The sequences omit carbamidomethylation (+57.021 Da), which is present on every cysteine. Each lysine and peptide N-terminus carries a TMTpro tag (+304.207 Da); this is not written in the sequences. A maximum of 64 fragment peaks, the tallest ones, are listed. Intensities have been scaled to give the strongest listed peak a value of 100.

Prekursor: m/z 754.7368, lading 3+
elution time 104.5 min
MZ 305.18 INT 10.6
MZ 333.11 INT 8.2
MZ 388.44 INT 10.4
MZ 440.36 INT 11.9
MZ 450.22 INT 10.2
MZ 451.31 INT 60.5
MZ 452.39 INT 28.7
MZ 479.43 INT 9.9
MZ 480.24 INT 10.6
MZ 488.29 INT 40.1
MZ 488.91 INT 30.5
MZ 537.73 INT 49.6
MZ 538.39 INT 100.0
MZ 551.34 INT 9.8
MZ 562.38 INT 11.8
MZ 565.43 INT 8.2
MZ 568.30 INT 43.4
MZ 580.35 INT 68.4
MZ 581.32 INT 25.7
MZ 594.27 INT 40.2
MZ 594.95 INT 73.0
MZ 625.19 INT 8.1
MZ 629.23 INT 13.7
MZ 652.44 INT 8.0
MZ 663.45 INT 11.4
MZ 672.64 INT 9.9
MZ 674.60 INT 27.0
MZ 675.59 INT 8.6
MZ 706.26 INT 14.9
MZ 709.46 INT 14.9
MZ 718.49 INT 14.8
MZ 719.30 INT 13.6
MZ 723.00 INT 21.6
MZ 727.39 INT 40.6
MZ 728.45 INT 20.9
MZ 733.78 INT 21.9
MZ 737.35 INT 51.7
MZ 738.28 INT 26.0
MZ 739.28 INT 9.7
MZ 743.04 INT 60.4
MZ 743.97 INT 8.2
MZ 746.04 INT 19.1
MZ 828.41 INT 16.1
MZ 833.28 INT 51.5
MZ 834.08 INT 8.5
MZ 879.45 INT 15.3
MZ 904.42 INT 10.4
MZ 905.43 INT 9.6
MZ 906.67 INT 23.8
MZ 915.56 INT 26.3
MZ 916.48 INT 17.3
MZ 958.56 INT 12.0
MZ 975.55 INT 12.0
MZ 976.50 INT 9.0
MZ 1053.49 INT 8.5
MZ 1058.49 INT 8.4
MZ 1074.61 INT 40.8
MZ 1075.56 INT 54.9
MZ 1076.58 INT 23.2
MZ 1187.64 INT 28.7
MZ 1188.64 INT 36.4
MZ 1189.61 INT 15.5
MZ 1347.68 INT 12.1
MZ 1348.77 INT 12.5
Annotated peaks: 451.31 is y1 +K, 580.35 is y2 +E, 727.39 is y3 +M(+15.99), 828.41 is y4 +T, 915.56 is y5 +S, 1075.56 is y6 +C, 1188.64 is y7 +L, 594.95 is y7++, 663.45 is b3 +TEQ, 904.42 is b5 +LQ, 975.55 is b6 +A, 488.29 is b6++, 1074.61 is b7 +V, 537.73 is b7++, 1187.64 is b8 +L, 594.27 is b8++, 1347.68 is b9 +C, 674.60 is b9++, 906.67 is b13++, 562.38 is y2-H2O, 1058.49 is y6-NH3, 581.32 is y2 M+1, 728.45 is y3 M+1, 916.48 is y5 M+1, 976.50 is b6 M+1, 1076.58 is y6 M+1, 1189.61 is y7 M+1, 1348.77 is b9 M+1
Call: TEQLQAVLCSTM(+15.99)EK
Confidence: secure
Formula: C83[13C]14H166N20[15N]4O32S2
Precursor error: -0.3 ppm
Share of listed intensity explained: 53%
Bond coverage: 10 of 13
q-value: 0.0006
Source protein: WD repeat-containing protein 18 (WDR18, Q9BV38)
Residues: 376-389
Order not fixed by the main ion series: T1-Q3, L4-Q5

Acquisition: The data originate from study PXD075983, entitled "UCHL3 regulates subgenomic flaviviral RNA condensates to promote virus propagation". This sample is of Homo sapiens origin. The protease used was trypsin. Spectra from Q Exactive HF, fragmentation method CID. Fragment tolerance: 0.5 m/z.